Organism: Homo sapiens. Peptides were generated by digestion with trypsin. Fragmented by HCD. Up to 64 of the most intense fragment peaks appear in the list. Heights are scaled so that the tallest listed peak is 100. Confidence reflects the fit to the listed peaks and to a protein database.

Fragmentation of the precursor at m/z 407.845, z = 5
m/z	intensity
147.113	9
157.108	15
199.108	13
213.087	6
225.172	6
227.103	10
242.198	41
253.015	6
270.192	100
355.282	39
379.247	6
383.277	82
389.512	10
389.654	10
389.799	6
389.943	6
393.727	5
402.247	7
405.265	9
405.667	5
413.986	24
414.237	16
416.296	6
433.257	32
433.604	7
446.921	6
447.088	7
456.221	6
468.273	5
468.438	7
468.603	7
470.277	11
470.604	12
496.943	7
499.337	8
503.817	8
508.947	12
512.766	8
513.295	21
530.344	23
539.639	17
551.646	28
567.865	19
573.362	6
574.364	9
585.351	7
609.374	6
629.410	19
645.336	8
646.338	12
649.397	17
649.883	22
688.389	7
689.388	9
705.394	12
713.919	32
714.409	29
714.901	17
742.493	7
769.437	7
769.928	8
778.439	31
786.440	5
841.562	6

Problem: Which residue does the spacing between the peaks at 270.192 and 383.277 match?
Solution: The observed gap, 113.085, agrees with the residue mass of leucine or isoleucine (L/I), 113.084.

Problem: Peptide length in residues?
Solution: It contains 16 residues.

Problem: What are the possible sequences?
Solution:
  RLLPEEYHRVLVNIRK, probability 0.99

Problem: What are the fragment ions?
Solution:
- b2, 270.192
- b3, 383.277
- a2, 242.198
- a3, 355.282
- y11^2, 713.919
- y12^2, 778.439
- y13^3, 551.646
- y4, 530.344
- y5, 629.410
- y9^2, 567.865
- y10^2, 649.397
- internal PE-CO, 199.108
- internal PE, 227.103
- y1, 147.113
- y12-NH3^2, 769.928
- y8^2, 499.337
- y12-H2O^2, 769.437
- y6, 742.493
- y3, 416.296
- b5, 609.374
- y7, 841.562